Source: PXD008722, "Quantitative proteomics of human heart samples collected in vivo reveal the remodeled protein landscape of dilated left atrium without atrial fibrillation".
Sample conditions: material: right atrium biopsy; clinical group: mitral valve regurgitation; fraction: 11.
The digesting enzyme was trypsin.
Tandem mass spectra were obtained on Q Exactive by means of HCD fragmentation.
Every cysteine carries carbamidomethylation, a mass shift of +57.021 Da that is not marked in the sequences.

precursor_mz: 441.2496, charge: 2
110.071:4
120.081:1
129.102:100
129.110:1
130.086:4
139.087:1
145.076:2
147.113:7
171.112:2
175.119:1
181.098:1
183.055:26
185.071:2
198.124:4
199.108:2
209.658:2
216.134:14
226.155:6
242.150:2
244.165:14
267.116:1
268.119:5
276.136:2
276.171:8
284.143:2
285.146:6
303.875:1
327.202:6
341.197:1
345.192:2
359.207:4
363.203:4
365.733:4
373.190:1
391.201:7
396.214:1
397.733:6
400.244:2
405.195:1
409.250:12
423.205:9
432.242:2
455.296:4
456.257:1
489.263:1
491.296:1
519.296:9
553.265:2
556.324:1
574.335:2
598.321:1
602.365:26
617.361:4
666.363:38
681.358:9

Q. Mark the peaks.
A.
  147.113 y1
  244.165 y2
  391.201 y3
  519.296 y4
  666.363 y5
  397.733 y6 2+
  216.134 b2
  363.203 b3
  491.296 b4
  129.102 y1-H2O
  130.086 y1-NH3
  226.155 y2-H2O
  327.202 y3-CH4SO
  373.190 y3-H2O
  455.296 y4-CH4SO
  602.365 y5-CH4SO
  365.733 y6-CH4SO 2+
  198.124 b2-H2O
  199.108 b2-NH3
  345.192 b3-H2O
  574.335 b5-CH4SO
  409.250 p-CH4SO 2+
  432.242 p-H2O 2+
  423.205 internal FKM[Oxidation]
  120.081 immonium F

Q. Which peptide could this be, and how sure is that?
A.
#1 SKFKM[Oxidation]PK | almost certain

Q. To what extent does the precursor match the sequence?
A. The m/z should be 441.2493 in theory, so the error is +0.7 ppm.

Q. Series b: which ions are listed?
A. b2, b3 and b4.

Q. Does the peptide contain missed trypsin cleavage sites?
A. Missed sites: 2, after K2 and K4.